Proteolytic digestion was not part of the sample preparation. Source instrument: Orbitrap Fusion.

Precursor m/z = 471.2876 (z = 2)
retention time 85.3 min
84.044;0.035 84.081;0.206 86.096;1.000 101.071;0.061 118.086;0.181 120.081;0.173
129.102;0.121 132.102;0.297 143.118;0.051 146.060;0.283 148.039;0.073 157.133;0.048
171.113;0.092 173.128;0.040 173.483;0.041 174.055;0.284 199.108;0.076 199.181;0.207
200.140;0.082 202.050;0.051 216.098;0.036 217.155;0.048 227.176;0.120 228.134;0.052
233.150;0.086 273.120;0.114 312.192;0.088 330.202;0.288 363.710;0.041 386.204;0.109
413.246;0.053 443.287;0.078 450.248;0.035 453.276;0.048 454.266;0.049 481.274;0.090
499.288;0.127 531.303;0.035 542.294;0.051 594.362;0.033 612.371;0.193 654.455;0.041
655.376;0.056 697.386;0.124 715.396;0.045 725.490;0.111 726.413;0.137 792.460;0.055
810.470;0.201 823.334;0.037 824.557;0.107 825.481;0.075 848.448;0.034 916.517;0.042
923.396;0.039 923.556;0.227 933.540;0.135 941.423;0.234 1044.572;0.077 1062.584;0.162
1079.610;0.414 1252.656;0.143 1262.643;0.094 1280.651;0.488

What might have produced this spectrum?
LLSGQLPTI (near certain, 99%)

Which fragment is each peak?
84.044 Imm-Q-NH3, 86.096 Imm-L/I, 101.071 Imm-Q, 132.102 y1, 199.181 a2, 227.176 b2, 233.150 y2, 273.120 internal SGQ, 312.192 y3-H2O, 330.202 y3, 386.204 internal LSGQ, 443.287 y4, 481.274 b5-H2O, 499.288 b5, 594.362 b6-H2O, 612.371 b6, 697.386 y7-H2O, 715.396 y7, 792.460 b8-H2O, 810.470 b8